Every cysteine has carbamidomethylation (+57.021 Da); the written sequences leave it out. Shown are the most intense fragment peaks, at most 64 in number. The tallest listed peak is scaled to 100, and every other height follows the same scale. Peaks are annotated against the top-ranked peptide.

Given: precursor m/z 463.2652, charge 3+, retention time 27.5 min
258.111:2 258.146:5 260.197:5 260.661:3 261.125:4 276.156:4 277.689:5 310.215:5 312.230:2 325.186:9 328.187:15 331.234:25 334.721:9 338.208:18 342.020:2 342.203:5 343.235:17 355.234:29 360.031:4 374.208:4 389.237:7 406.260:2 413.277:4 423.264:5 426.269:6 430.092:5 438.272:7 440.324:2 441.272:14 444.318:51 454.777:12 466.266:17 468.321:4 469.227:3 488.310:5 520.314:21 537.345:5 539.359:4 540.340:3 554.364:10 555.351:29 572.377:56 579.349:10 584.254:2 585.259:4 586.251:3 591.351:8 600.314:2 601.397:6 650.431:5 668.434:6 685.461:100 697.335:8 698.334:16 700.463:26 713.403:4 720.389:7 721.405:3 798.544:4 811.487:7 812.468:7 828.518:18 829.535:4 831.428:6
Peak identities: 260.197 is y2 | 423.264 is y3 | 520.314 is y4 | 260.661 is y4++ | 591.351 is y5 | 720.389 is y6 | 328.187 is b3 | 441.272 is b4 | 540.340 is b5 | 831.428 is y7-NH3 | 413.277 is a4
Putative IDs:
- VVELVQEAPYLK: high
Modifications: none | Molecular formula: C65H106N14O19 | Mass error: -1.5 ppm | Intensity explained: 13% | Bond coverage: 8 of 11 | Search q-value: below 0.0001 | Observed mass: 1386.774 Da | Stretches of unproven order: V1-E3, L11-K12

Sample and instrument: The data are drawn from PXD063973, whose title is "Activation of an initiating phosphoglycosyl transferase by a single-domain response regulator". The sample was obtained from Myxococcus xanthus DK 1622. The protein sample was treated with trypsin for digestion. The measurements used Orbitrap Exploris 480 as the mass spectrometer and HCD for fragmentation.